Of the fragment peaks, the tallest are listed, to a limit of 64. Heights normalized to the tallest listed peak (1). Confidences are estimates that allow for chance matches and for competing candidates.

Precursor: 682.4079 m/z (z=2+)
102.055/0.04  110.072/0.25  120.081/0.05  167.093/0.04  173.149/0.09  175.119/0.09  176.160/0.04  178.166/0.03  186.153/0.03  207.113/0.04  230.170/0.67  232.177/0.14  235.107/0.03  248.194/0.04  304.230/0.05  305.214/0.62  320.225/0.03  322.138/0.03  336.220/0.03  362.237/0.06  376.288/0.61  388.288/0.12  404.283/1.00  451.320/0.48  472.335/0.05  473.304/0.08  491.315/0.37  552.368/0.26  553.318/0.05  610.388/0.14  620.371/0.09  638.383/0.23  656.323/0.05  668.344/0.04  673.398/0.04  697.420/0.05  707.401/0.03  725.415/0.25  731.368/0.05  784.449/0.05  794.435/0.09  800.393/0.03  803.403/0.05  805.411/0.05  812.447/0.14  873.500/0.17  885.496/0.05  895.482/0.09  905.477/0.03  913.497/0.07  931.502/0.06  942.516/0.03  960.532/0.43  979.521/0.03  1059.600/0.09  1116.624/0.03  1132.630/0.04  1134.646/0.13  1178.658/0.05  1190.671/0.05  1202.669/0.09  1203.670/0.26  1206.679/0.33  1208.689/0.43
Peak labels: {"y1 +K[TMTpro]": 451.320, "y2 +T": 552.368, "y5 +FSS": 873.500, "y6 +S": 960.532, "b1 +[TMTpro]-V": 404.283, "b2 +S": 491.315, "b3 +F": 638.383, "b4 +S": 725.415, "b5 +S": 812.447, "b6 +T": 913.497, "y6-H2O": 942.516, "b2-H2O": 473.304, "b3-H2O": 620.371, "b4-H2O": 707.401, "b5-H2O": 794.435, "b6-H2O": 895.482, "a1": 376.288, "a3": 610.388, "a4": 697.420, "a5": 784.449, "a6": 885.496, "precursor-H2O²⁺": 673.398, "internal-SF-CO": 207.113, "internal-SF": 235.107, "internal-SFS": 322.138, "Imm-F": 120.081, "intact tag": 305.214}
Call: [TMTpro]-VSFSSTK[TMTpro]
Conf.: 99%
Other contenders: none
Modified residues: a TMTpro tag on the N-terminus and a TMTpro tag on K7
Calculated mass: 1362.8004 Da
Cleavages seen: 6 of 6
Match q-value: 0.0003
Protein match: Protein AHNAK2 (AHNAK2, Q8IVF2)
Protein positions: 4709-4715
Precursor neutral mass: 1362.801 Da
Order not shown by the fragments: none

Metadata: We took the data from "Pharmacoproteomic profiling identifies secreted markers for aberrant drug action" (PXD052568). Taxon: Homo sapiens. Secretome or cell samples prepared by SP3 with trypsin/LysC digestion, TMT or TMTpro labelling, and high-pH reversed-phase fractionation. Nano-LC C18 (50 cm) separation, data-dependent HCD on Q Exactive or Orbitrap Fusion Lumos. Experimental condition: strain: HepaRG. For digestion, trypsin was used.